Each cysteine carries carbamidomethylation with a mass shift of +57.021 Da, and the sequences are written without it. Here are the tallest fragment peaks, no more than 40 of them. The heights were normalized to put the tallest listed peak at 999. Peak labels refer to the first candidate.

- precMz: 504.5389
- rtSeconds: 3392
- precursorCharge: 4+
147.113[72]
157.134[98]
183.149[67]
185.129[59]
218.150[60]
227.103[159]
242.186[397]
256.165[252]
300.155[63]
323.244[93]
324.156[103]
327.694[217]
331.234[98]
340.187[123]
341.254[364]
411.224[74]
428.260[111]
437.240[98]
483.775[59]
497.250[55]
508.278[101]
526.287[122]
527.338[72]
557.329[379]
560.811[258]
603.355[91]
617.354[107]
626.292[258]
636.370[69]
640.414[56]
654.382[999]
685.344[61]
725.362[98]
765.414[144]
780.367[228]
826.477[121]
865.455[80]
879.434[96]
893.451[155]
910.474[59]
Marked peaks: y1 = 147.113 | y2 = 218.150 | y3 = 331.234 | y5 = 557.329 | y6 = 654.382 | y6^2 = 327.694 | b2 = 242.186 | b3 = 341.254 | b8^2 = 483.775 | b10^2 = 560.811 | b11^2 = 617.354 | y6-18 = 636.370 | y7-17 = 765.414 | b3-18 = 323.244 | int(LA-28) = 157.134 | int(LA) = 185.129 | int(EP) = 227.103 | int(PPE) = 324.156 | int(PEL) = 340.187 | int(PELA) = 411.224 | int(PPEL) = 437.240 | int(PVYH) = 497.250 | int(PPELA) = 508.278 | int(PVYHE) = 626.292
Rank 1: LKVPVYHEPGIQPPELAK, almost certain
Formula: C95H151N23O25
Cleavages seen: 10 of 17
Organism: Myxococcus xanthus
Measured neutral mass: 2014.126 Da
Stretches of unproven order: L1-K2, P4-E8, P9-G10, P14-E15

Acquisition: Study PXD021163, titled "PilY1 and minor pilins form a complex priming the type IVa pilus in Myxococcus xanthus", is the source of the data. Species of origin: Myxococcus xanthus DK 1622. Conditions of this sample: strain: DK1622 derivative. Digestion was done with trypsin. Instrument for these spectra: Q Exactive.